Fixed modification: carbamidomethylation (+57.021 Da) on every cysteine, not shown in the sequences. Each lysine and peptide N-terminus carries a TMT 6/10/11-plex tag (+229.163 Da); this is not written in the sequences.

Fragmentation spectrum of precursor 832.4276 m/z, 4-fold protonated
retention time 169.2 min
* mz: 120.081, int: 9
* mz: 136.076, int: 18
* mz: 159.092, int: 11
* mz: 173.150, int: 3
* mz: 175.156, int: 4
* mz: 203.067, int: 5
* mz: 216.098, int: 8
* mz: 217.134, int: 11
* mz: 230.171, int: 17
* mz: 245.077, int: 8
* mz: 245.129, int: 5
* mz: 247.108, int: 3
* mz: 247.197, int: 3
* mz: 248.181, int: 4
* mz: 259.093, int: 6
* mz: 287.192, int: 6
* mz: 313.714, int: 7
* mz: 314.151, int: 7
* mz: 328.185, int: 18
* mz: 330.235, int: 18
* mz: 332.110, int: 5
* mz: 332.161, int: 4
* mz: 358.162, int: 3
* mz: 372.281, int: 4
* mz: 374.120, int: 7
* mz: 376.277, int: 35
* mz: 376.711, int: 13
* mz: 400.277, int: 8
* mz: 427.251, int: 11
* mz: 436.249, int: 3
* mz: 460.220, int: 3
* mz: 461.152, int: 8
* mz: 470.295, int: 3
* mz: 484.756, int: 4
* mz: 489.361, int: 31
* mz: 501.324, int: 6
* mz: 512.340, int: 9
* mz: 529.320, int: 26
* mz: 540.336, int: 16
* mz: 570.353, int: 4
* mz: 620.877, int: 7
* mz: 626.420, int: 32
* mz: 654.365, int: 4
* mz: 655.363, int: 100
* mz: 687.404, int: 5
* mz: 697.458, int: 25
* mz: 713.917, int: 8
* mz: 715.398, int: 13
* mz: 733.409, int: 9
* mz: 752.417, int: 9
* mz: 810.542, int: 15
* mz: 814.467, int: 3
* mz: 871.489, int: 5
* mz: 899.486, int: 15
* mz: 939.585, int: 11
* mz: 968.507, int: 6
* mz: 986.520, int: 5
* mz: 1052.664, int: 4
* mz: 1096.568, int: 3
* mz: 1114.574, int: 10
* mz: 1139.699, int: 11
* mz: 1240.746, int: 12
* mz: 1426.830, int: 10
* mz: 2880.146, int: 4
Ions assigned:
| m/z | ion |
|---|---|
| 376.28 | y1 |
| 489.36 | y2 |
| 626.42 | y3 |
| 313.71 | y3^2 |
| 697.46 | y4 |
| 810.54 | y5 |
| 939.59 | y6 |
| 470.30 | y6^2 |
| 1052.66 | y7 |
| 1139.70 | y8 |
| 570.35 | y8^2 |
| 1240.75 | y9 |
| 620.88 | y9^2 |
| 1426.83 | y10 |
| 713.92 | y10^2 |
| 427.25 | b2-64 |
| 540.34 | b3-64 |
| 655.36 | b4-64 |
| 752.42 | b5-64 |
| 899.49 | b6-64 |
| 986.52 | b7-64 |
| 1114.57 | b8-64 |
| 314.15 | int(PFS-18) |
| 332.11 | int(SDE) |
| 332.16 | int(PFS) |
| 358.16 | int(EEV) |
| 374.12 | int(DEE) |
| 460.22 | int(PFSQ) |
| 461.15 | int(SDEE) |
| 120.08 | Imm-F |
| 136.08 | Imm-Y |
| 159.09 | Imm-W |
| 230.17 | intact tag |
Sequences that fit:
#1 M[+15.9949]NLDPFSQYSDEEVWTSLELAHLK (prob. 90%)
Modifications: oxidation on M1; Elemental formula: C144[13C]8H230N32[15N]2O47S; Precursor error: +6.9 ppm; Explained intensity: 68%; Source protein: Multidrug resistance-associated protein 1 (ABCC1, P33527)

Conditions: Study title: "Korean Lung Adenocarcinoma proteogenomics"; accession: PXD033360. Sample: Homo sapiens. enzyme=trypsin. The peptide ions were fragmented by HCD; the mass spectrometer was Q Exactive.